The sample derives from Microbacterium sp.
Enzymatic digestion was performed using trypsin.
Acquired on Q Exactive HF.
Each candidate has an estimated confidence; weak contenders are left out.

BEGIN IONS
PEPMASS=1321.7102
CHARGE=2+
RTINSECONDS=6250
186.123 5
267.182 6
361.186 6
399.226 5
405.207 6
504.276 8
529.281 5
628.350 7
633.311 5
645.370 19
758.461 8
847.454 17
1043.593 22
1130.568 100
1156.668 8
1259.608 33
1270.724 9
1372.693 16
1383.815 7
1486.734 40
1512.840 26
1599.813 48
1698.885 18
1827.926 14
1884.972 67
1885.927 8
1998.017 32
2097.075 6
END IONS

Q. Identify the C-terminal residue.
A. R, arginine.

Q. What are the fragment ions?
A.
405.21 → y3
504.28 → y4
633.31 → y5
847.45 → y7
1130.57 → y10
1259.61 → y11
1372.69 → y12
1486.73 → y13
1599.81 → y14
1698.89 → y15
1827.93 → y16
1884.97 → y17
1998.02 → y18
2097.08 → y19
186.12 → b2
645.37 → b6
758.46 → b7
1043.59 → b10
1156.67 → b11
1270.72 → b12
1383.82 → b13
1512.84 → b14
267.18 → b3-H2O
529.28 → b5-NH3
628.35 → b6-NH3
361.19 → internal VFN

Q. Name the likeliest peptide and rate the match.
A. GKVFNVIGEVLNLEPGETIEVTER (very strong, 99%)

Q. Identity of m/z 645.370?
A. That's b6 at m/z 645.370, in other words the first 6 residues (GKVFNV), charge 1+.

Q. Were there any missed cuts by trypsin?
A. Missed cleavages: 1; C-terminal to K2.